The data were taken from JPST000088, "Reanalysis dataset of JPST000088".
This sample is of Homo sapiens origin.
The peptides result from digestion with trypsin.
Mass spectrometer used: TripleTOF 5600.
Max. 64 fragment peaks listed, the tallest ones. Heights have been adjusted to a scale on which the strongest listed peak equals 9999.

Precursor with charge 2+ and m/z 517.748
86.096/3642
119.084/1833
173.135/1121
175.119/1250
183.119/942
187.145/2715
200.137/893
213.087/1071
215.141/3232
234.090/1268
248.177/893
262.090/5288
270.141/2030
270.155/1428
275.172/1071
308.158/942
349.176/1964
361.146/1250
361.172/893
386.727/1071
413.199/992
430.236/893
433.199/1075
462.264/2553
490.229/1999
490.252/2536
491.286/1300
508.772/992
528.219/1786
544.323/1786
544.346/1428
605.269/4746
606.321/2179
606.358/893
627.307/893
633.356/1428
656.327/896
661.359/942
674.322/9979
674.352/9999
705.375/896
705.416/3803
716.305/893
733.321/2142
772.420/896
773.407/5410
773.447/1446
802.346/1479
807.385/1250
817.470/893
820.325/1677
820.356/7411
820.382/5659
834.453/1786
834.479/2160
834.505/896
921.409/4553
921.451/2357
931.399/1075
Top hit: LTSQDWER (prob. 99%)
PTMs: none; Molecular formula: C44H67N13O16; Intensity explained: 26%; Bonds covered: 5 of 7; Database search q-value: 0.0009; Source protein: Alpha-1,3/1,6-mannosyltransferase ALG2 (ALG2, Q9H553); Location: 254-261; Protein's organism: Homo sapiens; Precursor neutral mass: 1033.481 Da
Identified fragments: 820.356 = y6, 605.269 = y4, 921.409 = y7, 86.096 = immonium L/I, 215.141 = b2, 187.145 = a2, 733.321 = y5, 802.346 = y6-H2O, 175.119 = y1, 413.199 = b4-NH3, 430.236 = b4, 716.305 = y5-NH3